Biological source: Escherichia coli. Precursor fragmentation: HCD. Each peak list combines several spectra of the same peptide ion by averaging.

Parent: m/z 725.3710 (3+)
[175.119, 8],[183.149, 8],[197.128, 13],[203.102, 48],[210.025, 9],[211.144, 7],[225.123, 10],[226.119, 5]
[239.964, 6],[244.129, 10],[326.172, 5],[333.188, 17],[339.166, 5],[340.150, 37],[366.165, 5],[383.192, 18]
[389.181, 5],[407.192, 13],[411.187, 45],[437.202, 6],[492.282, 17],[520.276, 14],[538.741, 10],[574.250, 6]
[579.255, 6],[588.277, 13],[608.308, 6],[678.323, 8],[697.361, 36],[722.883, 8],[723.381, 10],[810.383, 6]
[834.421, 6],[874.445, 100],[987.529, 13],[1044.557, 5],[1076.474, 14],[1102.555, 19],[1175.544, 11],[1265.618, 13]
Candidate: AM(+15.99)YSIAKKYDIPVVMDSAR
Est. probability: 99%
Modifications: oxidation on M2 | Molecular formula: C96H156N24O29S2 | Bond coverage: 9 of 18 | Taxon: Escherichia coli | Residues the ladder does not order: A1-K7, P12-V13, M15-D16, S17-A18
Identified fragments:
[175.119, 8] y1,[183.149, 8] n/a,[197.128, 13] n/a,[203.102, 48] n/a,[210.025, 9] n/a,[211.144, 7] n/a,[225.123, 10] n/a,[226.119, 5] n/a
[239.964, 6] n/a,[244.129, 10] n/a,[326.172, 5] internal DIP,[333.188, 17] y3,[339.166, 5] n/a,[340.150, 37] n/a,[366.165, 5] n/a,[383.192, 18] n/a
[389.181, 5] n/a,[407.192, 13] internal KYD,[411.187, 45] n/a,[437.202, 6] n/a,[492.282, 17] n/a,[520.276, 14] internal KYDI,[538.741, 10] n/a,[574.250, 6] n/a
[579.255, 6] y5,[588.277, 13] n/a,[608.308, 6] n/a,[678.323, 8] y6,[697.361, 36] y12++,[722.883, 8] n/a,[723.381, 10] n/a,[810.383, 6] n/a
[834.421, 6] n/a,[874.445, 100] y8,[987.529, 13] y9,[1044.557, 5] n/a,[1076.474, 14] n/a,[1102.555, 19] y10,[1175.544, 11] n/a,[1265.618, 13] y11